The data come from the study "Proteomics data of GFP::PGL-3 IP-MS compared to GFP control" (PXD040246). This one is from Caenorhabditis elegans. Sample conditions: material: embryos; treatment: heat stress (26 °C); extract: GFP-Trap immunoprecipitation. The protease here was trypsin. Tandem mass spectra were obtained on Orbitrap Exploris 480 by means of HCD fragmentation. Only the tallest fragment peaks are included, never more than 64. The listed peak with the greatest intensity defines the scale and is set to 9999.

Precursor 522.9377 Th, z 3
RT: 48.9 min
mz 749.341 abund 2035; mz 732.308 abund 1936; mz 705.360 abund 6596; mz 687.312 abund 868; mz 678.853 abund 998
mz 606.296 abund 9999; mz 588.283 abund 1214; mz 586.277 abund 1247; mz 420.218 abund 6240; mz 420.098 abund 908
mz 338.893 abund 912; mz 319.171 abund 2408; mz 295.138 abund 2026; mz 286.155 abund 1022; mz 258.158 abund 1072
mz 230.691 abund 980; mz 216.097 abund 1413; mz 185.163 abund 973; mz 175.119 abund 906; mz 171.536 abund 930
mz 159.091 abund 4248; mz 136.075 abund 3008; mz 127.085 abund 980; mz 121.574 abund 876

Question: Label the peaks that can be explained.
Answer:
136.075 → immonium Y
159.091 → immonium W
175.119 → y1+
216.097 → b2+
258.158 → VW-CO internal
286.155 → VW internal
295.138 → y5-NH3++
319.171 → y3+
420.218 → y4+
586.277 → b6+
588.283 → y5-H2O+
606.296 → y5+
705.360 → y6+
732.308 → b7-NH3+
749.341 → b7+

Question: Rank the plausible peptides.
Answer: TNEALGYIVWTGSR (very high, 99%)

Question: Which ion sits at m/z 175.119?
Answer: m/z 175.119 represents y1+, namely the last residue (R), charge 1+.

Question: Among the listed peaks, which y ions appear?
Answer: y1, y3, y4, y5 and y6.